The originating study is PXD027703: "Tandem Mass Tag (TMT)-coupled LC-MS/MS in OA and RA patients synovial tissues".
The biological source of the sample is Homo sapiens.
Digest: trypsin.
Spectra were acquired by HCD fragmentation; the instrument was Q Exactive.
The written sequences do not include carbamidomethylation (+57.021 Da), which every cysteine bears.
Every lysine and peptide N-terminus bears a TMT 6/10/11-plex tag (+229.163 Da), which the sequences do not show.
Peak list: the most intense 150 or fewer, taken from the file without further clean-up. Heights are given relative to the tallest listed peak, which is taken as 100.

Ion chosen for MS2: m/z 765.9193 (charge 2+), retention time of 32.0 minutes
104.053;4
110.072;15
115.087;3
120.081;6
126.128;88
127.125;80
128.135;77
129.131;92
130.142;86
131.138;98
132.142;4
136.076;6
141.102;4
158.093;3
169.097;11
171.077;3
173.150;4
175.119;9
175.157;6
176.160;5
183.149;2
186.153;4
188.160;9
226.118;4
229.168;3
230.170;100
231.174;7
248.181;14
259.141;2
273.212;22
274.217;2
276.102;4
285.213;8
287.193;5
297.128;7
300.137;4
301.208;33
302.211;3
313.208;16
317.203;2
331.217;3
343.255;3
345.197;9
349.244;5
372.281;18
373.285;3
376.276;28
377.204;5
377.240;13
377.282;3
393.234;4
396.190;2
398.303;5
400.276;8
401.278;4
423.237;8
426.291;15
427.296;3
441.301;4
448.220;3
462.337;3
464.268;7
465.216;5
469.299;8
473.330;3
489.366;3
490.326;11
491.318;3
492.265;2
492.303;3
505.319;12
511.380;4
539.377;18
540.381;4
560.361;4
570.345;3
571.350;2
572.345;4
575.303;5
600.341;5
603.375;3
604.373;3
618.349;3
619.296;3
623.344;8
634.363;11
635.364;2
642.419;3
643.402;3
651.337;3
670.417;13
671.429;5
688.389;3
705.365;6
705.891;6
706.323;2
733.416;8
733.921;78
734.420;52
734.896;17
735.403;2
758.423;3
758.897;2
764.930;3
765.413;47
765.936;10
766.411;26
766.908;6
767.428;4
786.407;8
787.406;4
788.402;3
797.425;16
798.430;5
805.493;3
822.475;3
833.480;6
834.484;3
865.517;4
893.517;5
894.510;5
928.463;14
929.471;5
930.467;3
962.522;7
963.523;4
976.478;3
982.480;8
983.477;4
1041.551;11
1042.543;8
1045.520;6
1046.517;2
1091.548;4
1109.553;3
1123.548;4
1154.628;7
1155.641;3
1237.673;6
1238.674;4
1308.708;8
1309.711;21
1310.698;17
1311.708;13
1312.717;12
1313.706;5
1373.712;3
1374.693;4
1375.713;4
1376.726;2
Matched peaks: 376.276 [y1], 505.319 [y2], 634.363 [y3], 797.425 [y4], 928.463 [y5], 1041.551 [y6], 1154.628 [y7], 377.204 [b1], 603.375 [b3], 426.291 [b2-CH4SO], 539.377 [b3-CH4SO], 670.417 [b4-CH4SO], 833.480 [b5-CH4SO], 962.522 [b6-CH4SO], 733.921 [parent-CH4SO^2], 104.053 [imm M], 136.076 [imm Y], 230.170 [tag ion], 126.128 [reporter], 127.125 [reporter], 128.135 [reporter], 129.131 [reporter], 130.142 [reporter], 131.138 [reporter], 132.142 [reporter+i], 231.174 [tag ion+i], 377.282 [y1+i], 427.296 [b2-CH4SO+i], 540.381 [b3-CH4SO+i], 635.364 [y3+i], 734.420 [parent-CH4SO^2+i], 798.430 [y4+i], 834.484 [b5-CH4SO+i], 929.471 [y5+i], 930.467 [y5+2i], 963.523 [b6-CH4SO+i], 1155.641 [y7+i]
Candidate: M(ox)ILMYEEK
Match probability: 90%
Formula: C63[13C]8H117N11[15N]2O19S2; Monoisotopic mass: 1529.8239 Da; Precursor error: +0.1 ppm; Explained intensity: 57%; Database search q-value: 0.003; Protein: Allograft inflammatory factor 1 (AIF1, P55008); Location: 120-127; Measured neutral mass: 1529.824 Da